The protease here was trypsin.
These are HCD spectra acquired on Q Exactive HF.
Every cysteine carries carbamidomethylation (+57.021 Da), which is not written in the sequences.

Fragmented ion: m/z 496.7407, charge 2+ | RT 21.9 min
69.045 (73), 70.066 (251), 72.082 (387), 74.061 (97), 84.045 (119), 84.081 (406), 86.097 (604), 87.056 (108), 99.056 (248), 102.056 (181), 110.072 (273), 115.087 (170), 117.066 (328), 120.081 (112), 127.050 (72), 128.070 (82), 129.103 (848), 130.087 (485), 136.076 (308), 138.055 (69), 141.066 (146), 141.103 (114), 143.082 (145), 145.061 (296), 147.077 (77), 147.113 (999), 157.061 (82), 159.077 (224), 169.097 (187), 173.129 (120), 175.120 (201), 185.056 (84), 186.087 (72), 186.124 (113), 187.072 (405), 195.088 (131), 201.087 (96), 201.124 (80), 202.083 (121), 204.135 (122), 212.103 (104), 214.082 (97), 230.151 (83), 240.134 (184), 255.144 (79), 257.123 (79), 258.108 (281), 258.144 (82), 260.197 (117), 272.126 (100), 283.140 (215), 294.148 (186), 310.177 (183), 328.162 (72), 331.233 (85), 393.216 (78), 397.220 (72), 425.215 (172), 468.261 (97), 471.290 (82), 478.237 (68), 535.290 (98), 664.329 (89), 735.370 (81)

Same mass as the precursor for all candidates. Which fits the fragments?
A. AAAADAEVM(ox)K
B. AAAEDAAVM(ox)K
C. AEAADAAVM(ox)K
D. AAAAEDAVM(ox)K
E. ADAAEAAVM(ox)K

Pick E, ADAAEAAVM(ox)K. Ion matches (b and y): 4 for A, 5 for B, 6 for C, 4 for D and 8 for E.

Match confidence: 99%
Explained peaks:
y1 147.113
y2 294.148
y3 393.216
y5 535.290
y6 664.329
y7 735.370
b2 187.072
b3 258.108
y1-H2O 129.103
y1-NH3 130.087
y2-CH4SO 230.151
y5-CH4SO 471.290
a2 159.077
internal-AAE 272.126
imm(V) 72.082
imm(E-H2O) 84.045
imm(K-NH3) 84.081
imm(E) 102.056